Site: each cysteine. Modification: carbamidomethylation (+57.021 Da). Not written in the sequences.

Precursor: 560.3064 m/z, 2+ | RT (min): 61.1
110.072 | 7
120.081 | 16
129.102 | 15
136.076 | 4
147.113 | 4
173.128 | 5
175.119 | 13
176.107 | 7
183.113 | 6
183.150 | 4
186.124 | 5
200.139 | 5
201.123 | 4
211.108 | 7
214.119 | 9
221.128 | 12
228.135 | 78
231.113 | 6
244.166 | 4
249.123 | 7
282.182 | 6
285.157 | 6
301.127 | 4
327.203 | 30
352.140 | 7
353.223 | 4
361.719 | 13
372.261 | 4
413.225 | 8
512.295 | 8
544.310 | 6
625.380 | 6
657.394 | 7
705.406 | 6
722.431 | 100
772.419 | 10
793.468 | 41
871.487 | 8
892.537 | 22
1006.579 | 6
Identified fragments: {"y1": 147.113, "y2": 244.166, "y3": 372.261, "y5": 544.310, "y6": 657.394, "y7": 772.419, "y8": 871.487, "b2": 249.123, "y1-H2O": 129.102, "b2-H2O": 231.113, "a2": 221.128, "imm. F": 120.081}
Peptide: FTVDLGDKPK [near certain, 99%]
Formula: C51H82N12O16 | Calculated monoisotopic mass: 1118.5972 Da | Mass error: +1.0 ppm | Matched intensity: 19% | Backbone bonds with an ion: 7 of 9 | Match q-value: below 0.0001
Probably mixed in: INVAPLVTHR (2+, m/z 560.33): y1 175.119, b2 228.135, b3 327.203, y3 413.225, y4 512.295, y5 625.380, y6 722.431, y7 793.468, y8 892.537, y9 1006.579

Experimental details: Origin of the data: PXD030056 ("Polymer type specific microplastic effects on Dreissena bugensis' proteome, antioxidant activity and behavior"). Derived from Dreissena rostriformis bugensis. The sample: material: digestive gland. The proteins were cleaved with trypsin. Mass spectrometer used: Q Exactive HF-X.